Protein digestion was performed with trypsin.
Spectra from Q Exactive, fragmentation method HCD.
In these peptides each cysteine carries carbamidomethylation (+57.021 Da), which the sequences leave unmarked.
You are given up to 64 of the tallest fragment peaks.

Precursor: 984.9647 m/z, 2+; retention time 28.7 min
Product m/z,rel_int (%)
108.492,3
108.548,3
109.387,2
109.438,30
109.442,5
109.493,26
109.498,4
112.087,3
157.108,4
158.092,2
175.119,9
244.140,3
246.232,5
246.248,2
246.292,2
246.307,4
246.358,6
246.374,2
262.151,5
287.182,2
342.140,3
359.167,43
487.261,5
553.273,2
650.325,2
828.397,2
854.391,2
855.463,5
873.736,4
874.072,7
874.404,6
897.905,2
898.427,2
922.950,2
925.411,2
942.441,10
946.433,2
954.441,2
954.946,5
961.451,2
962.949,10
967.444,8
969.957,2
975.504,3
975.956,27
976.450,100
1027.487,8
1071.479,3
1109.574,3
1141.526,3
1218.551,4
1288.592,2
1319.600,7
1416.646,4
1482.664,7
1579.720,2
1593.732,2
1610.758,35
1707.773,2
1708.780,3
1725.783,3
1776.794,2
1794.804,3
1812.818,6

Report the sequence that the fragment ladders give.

The precursor has m/z 984.9647 and charge 2+, which gives a neutral mass of 1967.915 Da.

y-ion series, C-terminus onward, starting at 19.018 (water plus a proton):
y1 175.119: +156.101 = R
y2 262.151: +87.032 = S
y4 553.273: +291.122 = tentatively Q + Y, order unknown
y6 828.397: +275.124 = tentatively F + Q, or K + M(+15.99), order unknown
y7 942.441: +114.044 = N
y8 1071.479: +129.038 = E
y9 1218.551: +147.072 = F
y10 1319.600: +101.049 = T
y11 1482.664: +163.064 = Y
y12 1610.758: +128.094 = K
y13 1725.783: +115.025 = D
y14 1812.818: +87.035 = S
MH+ exceeds the last y ion by 156.10, corresponding to R

The b ladder begins at 1.007 (a proton) and is read from the N-terminus:
b2 244.140: +243.133 = tentatively D + K, or R + S, order unknown
b3 359.167: +115.027 = D
b4 487.261: +128.094 = K
b5 650.325: +163.064 = Y
b 1027.487: +377.162 = a stretch of undetermined residues
b 1141.526: +114.039 = N
b 1288.592: +147.066 = F
b 1416.646: +128.054 = Q
b 1579.720: +163.074 = Y
b 1707.773: +128.053 = Q
b 1794.804: +87.031 = S
From the final b ion to the full peptide (MH+, water subtracted): 156.11 = R

So the match is RSDKYTFENFQYQSR, and its mass works out to 1967.913 Da.

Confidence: 0.99
Marked peaks: 112.087 is imm. R-NH3, 157.108 is y1-H2O, 158.092 is y1-NH3, 175.119 is y1, 244.140 is b2, 262.151 is y2, 342.140 is b3-NH3, 359.167 is b3, 487.261 is b4, 553.273 is y4, 650.325 is b5, 828.397 is y6, 854.391 is b13^2, 897.905 is b14^2, 925.411 is y7-NH3, 942.441 is y7, 975.956 is prec-H2O^2, 976.450 is prec-NH3^2, 1027.487 is b8, 1071.479 is y8, 1141.526 is b9, 1218.551 is y9, 1288.592 is b10, 1319.600 is y10, 1416.646 is b11, 1482.664 is y11, 1579.720 is b12, 1593.732 is y12-NH3, 1610.758 is y12, 1707.773 is b13, 1708.780 is b13 iso1, 1725.783 is y13, 1776.794 is b14-H2O, 1794.804 is b14, 1812.818 is y14